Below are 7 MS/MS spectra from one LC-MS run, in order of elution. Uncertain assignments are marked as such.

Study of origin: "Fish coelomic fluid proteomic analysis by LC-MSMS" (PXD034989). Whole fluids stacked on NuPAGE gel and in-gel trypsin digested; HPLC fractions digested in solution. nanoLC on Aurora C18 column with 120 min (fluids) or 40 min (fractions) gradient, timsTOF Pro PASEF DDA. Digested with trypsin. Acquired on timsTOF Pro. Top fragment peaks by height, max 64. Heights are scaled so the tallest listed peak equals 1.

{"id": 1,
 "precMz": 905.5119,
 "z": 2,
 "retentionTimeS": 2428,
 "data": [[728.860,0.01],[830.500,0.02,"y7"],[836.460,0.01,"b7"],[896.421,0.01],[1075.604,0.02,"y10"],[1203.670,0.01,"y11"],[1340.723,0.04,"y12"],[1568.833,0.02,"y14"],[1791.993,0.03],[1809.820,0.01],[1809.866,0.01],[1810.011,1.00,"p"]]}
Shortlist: {"LKLDHQTGSLIITNTR": "60%", "LKLDHQTGSLTITNIR": "30%"}
Different peptides fit this precursor.
Neutral mass: 1809.009 Da

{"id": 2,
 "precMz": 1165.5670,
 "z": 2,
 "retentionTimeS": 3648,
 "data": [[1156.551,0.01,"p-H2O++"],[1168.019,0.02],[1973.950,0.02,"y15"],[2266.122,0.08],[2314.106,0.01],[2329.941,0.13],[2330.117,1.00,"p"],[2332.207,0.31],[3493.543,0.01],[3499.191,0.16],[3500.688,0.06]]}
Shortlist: {"DAGLPVYM[Oxidation]YEFQHRPSIYK": "60%"}
Neutral mass: 2329.119 Da

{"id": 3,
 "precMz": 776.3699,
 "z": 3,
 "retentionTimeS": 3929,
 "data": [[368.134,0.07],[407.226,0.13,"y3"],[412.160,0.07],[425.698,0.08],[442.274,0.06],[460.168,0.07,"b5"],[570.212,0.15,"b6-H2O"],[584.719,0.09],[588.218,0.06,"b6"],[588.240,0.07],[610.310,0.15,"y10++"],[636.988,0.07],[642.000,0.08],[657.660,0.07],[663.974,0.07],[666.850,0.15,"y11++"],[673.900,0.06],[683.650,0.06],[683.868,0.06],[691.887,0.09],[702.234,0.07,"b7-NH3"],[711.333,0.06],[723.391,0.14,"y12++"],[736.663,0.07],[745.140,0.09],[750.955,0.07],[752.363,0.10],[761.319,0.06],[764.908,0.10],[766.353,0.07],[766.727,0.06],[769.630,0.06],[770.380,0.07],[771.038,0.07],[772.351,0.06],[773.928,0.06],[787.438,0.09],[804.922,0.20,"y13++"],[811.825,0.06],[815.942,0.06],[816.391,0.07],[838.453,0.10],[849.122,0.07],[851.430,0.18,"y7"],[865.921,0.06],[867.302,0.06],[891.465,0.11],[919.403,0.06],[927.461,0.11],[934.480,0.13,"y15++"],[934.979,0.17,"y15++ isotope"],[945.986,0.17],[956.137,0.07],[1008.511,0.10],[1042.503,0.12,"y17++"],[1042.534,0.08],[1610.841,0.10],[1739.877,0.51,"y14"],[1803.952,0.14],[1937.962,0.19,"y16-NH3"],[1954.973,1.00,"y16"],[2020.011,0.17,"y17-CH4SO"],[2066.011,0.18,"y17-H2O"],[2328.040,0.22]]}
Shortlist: {"GGEESQMYLIRPDPLSM[Oxidation]PYK": "99%"}
Molecular formula: C102H159N25O33S2
Mass error: -4.1 ppm
Cleavages seen: 10 of 19
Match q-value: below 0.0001
Neutral mass: 2326.088 Da

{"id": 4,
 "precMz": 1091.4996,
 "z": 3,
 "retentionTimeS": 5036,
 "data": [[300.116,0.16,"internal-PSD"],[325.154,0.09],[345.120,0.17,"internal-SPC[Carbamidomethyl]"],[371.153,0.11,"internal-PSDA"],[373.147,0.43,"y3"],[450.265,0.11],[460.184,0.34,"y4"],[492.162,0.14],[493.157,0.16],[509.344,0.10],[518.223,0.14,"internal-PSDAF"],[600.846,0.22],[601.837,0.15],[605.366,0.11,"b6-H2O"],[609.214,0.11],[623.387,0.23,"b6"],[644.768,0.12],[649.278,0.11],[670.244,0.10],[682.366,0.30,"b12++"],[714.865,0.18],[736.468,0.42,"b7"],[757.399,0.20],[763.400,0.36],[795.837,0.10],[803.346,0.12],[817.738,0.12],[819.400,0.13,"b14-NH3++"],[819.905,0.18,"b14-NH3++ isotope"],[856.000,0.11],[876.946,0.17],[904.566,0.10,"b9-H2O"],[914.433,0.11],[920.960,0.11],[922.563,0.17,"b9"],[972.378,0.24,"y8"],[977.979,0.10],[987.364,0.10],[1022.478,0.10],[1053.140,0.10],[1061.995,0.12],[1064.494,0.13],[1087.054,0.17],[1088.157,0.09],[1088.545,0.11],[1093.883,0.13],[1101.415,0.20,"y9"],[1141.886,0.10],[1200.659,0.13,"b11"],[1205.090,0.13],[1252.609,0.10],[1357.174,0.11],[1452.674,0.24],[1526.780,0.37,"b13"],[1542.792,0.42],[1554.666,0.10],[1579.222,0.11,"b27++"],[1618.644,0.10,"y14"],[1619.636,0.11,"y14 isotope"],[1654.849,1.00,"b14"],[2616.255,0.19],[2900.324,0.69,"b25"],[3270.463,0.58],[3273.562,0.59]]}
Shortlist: {"NLKPAVISVYDYYQPSDAFETTYM[Oxidation]SPC[Carbamidomethyl]P": "90%"}
Molecular formula: C148H214N32O48S2
Mass error: +1.2 ppm
Cleavages seen: 12 of 27
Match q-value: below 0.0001
Neutral mass: 3271.477 Da

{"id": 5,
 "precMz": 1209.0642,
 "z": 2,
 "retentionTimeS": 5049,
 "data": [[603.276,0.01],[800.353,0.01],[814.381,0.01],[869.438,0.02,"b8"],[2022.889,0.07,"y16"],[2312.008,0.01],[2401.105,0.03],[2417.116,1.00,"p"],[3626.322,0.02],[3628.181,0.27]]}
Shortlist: {"[Gln->pyro-Glu]-QIGIPYDVQYTDIDYMEDKK": "60%"}
Neutral mass: 2416.114 Da

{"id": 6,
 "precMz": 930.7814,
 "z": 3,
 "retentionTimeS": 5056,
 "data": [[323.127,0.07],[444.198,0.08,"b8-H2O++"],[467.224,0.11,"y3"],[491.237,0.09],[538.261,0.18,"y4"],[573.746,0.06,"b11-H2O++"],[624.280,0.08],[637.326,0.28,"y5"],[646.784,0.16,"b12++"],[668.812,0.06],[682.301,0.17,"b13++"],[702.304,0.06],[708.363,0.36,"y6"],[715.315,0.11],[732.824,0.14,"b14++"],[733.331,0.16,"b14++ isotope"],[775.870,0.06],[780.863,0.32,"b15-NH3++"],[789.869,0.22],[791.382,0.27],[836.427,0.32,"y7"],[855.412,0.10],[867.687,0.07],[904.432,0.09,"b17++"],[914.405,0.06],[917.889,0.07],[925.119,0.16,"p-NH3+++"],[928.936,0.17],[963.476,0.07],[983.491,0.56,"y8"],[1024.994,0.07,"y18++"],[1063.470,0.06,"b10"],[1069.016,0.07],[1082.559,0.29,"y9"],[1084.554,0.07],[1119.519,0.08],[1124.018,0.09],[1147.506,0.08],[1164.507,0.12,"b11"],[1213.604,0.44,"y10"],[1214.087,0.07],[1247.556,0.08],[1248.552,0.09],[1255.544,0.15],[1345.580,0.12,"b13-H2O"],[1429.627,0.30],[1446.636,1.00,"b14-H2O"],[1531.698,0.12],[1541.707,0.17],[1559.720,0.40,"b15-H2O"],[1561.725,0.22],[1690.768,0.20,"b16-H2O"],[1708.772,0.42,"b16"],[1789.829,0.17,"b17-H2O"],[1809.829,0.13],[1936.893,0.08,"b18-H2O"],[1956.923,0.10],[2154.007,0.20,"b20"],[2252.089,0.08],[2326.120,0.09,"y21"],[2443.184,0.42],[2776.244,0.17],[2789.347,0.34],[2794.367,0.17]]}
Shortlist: {"QQAHYGGYGTTQATIMVFQAVAEYR": "99%"}
Molecular formula: C124H184N34O38S
Mass error: -0.3 ppm
Cleavages seen: 15 of 24
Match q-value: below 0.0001
Neutral mass: 2789.322 Da

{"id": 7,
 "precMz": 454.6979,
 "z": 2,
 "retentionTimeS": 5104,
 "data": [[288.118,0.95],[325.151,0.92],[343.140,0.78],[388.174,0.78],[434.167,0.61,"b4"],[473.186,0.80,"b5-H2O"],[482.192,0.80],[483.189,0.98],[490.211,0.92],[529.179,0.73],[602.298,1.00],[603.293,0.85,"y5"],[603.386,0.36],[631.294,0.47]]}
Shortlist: {"MSSQGDQR": "50%"}
Neutral mass: 907.381 Da